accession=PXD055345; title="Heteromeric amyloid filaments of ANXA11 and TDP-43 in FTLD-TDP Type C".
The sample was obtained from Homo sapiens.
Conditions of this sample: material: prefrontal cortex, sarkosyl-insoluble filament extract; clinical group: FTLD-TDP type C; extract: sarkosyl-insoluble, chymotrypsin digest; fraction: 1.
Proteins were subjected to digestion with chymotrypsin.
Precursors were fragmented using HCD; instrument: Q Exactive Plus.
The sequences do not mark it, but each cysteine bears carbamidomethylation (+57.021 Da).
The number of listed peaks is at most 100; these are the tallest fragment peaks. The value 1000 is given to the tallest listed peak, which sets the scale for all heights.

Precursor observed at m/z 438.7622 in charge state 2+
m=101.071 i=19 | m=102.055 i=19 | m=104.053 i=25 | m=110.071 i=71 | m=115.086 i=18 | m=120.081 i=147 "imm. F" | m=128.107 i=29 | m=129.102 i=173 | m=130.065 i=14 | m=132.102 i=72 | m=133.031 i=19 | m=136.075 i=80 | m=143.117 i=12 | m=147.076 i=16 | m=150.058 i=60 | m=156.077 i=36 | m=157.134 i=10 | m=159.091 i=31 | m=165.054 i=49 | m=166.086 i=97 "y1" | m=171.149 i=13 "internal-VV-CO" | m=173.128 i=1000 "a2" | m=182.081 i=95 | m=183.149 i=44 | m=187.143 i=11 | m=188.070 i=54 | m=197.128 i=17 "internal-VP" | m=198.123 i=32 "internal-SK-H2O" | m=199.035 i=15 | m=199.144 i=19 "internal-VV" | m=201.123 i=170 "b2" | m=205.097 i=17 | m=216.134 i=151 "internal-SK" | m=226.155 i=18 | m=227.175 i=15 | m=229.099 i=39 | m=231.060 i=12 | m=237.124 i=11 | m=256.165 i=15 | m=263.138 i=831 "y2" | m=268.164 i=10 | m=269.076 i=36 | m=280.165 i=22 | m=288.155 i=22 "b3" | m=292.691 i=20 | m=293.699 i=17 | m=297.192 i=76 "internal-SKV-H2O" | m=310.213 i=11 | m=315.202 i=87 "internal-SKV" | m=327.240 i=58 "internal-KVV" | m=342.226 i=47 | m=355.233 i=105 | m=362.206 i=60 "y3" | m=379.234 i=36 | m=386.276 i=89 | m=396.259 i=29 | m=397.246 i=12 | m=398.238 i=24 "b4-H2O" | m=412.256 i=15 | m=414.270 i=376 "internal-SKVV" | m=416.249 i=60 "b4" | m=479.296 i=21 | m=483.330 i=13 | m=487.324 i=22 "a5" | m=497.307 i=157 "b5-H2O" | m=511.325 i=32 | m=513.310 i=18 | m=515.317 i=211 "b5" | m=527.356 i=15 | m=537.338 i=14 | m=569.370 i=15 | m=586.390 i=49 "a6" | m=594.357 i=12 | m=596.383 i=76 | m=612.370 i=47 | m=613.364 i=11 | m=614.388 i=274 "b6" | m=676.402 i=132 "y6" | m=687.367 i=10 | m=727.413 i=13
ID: SLSKVVPF (very high, 99%)
Modifications: none
Mass error: -2.1 ppm
Matched intensity: 69%
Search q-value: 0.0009
Protein match: Phosphatidylserine lipase ABHD16A (ABHD16A, O95870)
Residues: 89-96
Protein's organism: Homo sapiens
Measured neutral mass: 875.510 Da